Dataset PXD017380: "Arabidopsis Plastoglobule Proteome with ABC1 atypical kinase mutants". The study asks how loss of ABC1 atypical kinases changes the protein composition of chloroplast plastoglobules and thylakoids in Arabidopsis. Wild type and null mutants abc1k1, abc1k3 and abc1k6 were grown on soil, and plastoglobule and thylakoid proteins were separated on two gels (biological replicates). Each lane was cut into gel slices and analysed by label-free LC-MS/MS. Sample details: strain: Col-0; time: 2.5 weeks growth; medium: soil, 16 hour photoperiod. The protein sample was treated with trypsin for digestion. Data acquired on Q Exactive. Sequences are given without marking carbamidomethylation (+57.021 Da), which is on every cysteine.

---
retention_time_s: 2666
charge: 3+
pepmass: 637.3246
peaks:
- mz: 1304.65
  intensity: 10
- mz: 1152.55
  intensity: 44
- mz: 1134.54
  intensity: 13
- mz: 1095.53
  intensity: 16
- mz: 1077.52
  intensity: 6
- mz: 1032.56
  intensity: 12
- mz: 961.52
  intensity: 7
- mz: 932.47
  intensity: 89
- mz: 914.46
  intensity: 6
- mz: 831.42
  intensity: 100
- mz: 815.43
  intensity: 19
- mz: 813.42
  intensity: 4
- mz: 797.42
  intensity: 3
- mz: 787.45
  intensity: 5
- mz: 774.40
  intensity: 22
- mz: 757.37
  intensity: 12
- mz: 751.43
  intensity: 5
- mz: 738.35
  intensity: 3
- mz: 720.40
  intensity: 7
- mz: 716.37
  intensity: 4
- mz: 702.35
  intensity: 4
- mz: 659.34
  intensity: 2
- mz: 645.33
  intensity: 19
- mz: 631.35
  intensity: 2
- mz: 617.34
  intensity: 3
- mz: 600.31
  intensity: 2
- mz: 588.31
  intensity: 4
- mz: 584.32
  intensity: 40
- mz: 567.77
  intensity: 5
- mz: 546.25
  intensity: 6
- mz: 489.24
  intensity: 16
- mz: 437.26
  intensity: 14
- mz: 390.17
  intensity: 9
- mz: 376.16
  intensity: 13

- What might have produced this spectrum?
  VM(ox)ELVGLGYTGW(kyn)FVYR (0.90)

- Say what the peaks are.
  376.16,b3
390.17,int M(ox)EL
437.26,y3
489.24,b4
567.77,y9-H2O++
584.32,y4
588.31,b5
645.33,b6
702.35,y12-H2O++
757.37,y5-NH3
774.40,y5
797.42,b8-H2O
815.43,b8
831.42,y6
914.46,y7-H2O
932.47,y7
1077.52,y8-H2O
1095.53,y8
1134.54,y9-H2O
1152.55,y9
1304.65,y11-H2O

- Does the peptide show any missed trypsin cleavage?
  No site was missed.

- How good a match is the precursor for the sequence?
  The deviation from the calculated m/z of 637.3221 is +4.0 ppm.

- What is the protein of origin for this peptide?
  Protein CURVATURE THYLAKOID 1A, chloroplastic (CURT1A, O04616), residues 123 to 138; it is shared, with other genes numbering 1.

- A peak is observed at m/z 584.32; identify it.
  At m/z 584.32 the ion is y4, which denotes the last 4 residues (FVYR), charge 1+.